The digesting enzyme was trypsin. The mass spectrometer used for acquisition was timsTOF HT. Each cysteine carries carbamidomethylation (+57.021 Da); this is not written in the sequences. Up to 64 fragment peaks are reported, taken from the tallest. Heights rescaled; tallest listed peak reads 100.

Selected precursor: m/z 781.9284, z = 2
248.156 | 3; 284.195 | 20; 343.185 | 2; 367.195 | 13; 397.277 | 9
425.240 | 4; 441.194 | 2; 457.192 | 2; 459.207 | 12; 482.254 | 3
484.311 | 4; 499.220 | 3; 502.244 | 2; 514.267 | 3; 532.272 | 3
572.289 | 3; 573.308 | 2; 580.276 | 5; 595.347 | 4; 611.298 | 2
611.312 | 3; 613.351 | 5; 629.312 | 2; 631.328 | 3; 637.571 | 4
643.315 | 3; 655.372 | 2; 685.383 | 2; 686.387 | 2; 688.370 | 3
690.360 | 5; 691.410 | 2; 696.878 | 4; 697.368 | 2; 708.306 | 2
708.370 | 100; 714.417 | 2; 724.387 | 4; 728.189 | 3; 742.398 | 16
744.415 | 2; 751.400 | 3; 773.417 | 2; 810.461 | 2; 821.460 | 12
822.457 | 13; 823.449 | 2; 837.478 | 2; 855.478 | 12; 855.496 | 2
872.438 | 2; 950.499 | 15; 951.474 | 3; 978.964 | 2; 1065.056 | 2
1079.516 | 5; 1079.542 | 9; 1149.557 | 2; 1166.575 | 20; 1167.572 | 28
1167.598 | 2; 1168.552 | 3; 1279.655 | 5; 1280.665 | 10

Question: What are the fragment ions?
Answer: 367.195 [y3 +YGK], 514.267 [y4 +F], 611.312 [y5 +P], 708.370 [y6 +P], 821.460 [y7 +L], 950.499 [y8 +E], 1079.542 [y9 +E], 1166.575 [y10 +S], 1279.655 [y11 +L], 696.878 [y12++ +L], 284.195 [b3 +AVL], 397.277 [b4 +L], 484.311 [b5 +S], 613.351 [b6 +E], 742.398 [b7 +E], 855.478 [b8 +L], 1149.557 [y10-NH3], 631.328 [y11-H2O++], 688.370 [y12-NH3++], 595.347 [b6-H2O], 724.387 [b7-H2O], 837.478 [b8-H2O], 773.417 [precursor-NH3++], 459.207 [int LSEE], 1167.572 [y10 isotope]

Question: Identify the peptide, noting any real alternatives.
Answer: AVLLSEELPPFYGK
Estimated confidence: 99%

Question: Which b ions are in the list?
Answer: b3, b4, b5, b6, b7 and b8.

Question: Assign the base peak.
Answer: The ion at m/z 708.370 is y6, corresponding to the last 6 residues (PPFYGK), charge 1+.

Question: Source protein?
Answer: TsaA-like domain-containing protein (NEF87_002522, A0ABY6HV55), residues 60 to 73.

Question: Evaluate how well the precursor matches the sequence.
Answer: The theoretical value, m/z 781.9269, yields a relative error of +2.0 ppm.